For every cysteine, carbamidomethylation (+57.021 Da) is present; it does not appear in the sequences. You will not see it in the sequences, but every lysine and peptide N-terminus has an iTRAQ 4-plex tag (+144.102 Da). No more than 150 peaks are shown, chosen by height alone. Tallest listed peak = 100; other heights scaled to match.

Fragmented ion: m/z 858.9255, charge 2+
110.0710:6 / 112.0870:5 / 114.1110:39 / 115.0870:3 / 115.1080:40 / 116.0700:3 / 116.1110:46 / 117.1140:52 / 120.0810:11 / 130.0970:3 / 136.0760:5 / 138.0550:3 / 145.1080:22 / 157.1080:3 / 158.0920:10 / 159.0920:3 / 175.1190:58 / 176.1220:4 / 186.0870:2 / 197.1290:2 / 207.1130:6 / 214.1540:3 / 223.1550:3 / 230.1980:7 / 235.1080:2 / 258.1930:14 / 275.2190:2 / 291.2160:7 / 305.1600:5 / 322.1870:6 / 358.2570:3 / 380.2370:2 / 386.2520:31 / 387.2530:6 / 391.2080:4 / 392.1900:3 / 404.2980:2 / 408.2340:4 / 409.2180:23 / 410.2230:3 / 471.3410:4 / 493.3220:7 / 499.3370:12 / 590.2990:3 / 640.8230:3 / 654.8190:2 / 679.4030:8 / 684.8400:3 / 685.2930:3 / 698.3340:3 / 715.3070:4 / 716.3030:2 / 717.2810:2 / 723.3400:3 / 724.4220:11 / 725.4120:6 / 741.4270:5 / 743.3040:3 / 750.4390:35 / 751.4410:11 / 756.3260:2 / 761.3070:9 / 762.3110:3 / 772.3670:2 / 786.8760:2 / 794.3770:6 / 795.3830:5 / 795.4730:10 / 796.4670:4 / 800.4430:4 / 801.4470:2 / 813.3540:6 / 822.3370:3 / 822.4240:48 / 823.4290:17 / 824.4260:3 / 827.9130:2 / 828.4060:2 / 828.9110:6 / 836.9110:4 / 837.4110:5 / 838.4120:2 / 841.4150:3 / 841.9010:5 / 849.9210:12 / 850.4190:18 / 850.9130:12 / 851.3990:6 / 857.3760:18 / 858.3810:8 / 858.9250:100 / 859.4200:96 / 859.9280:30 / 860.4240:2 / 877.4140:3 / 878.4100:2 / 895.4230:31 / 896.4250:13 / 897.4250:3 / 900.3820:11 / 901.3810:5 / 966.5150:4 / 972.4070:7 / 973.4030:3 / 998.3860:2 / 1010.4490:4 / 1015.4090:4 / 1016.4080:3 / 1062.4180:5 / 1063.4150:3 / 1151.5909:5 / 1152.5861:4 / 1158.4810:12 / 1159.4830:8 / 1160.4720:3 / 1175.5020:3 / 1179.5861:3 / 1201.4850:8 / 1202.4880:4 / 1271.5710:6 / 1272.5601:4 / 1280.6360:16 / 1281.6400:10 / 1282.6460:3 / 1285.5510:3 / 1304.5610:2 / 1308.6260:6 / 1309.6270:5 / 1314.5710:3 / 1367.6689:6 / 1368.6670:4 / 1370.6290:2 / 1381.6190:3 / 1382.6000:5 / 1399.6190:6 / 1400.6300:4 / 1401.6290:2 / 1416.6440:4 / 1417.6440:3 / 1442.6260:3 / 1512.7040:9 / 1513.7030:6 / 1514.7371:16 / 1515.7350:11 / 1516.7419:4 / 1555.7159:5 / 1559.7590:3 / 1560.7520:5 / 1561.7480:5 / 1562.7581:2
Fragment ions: 175.1190 y1 | 322.1870 y2 | 409.2180 y3 | 723.3400 y6 | 794.3770 y7 | 895.4230 y8 | 258.1930 b1 | 386.2520 b2 | 499.3370 b3 | 822.4240 b5 | 1179.5861 b9 | 1308.6260 b10 | 157.1080 y1-H2O | 158.0920 y1-NH3 | 305.1600 y2-NH3 | 391.2080 y3-H2O | 392.1900 y3-NH3 | 877.4140 y8-H2O | 1015.4090 y9-NH3 | 1201.4850 y10-NH3 | 1314.5710 y11-NH3 | 1442.6260 y12-NH3 | 230.1980 a1 | 358.2570 a2 | 471.3410 a3 | 1151.5909 a9 | 1280.6360 a10 | 849.9210 precursor-H2O(2+) | 850.4190 precursor-NH3(2+) | 858.9250 precursor(2+) | 186.0870 internal GQ | 207.1130 internal SF-CO | 235.1080 internal SF | 112.0870 immonium R-NH3 | 120.0810 immonium F | 159.0920 immonium W | 145.1080 tag ion | 114.1110 reporter | 115.1080 reporter | 116.1110 reporter | 117.1140 reporter | 176.1220 y1 isotope | 387.2530 b2 isotope | 410.2230 y3 isotope | 795.3830 y7 isotope | 823.4290 b5 isotope | 824.4260 b5 2nd isotope | 850.9130 precursor-NH3(2+) isotope | 859.4200 precursor(2+) isotope | 859.9280 precursor(2+) 2nd isotope | 860.4240 precursor(2+) 3rd isotope | 878.4100 y8-H2O isotope | 896.4250 y8 isotope | 897.4250 y8 2nd isotope | 1016.4080 y9-NH3 isotope | 1152.5861 a9 isotope | 1202.4880 y10-NH3 isotope | 1281.6400 a10 isotope | 1282.6460 a10 2nd isotope | 1309.6270 b10 isotope
Assignment: LQIWDTAGQESFR + a sodium ion in place of a proton (+21.982 Da) (site open) [good]

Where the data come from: Source species: Mus musculus. Sample details: material: sperm; itraq mix: Cmtm4 knockout and wild type. The proteins had been digested by trypsin. The experiment used Q Exactive as its mass spectrometer.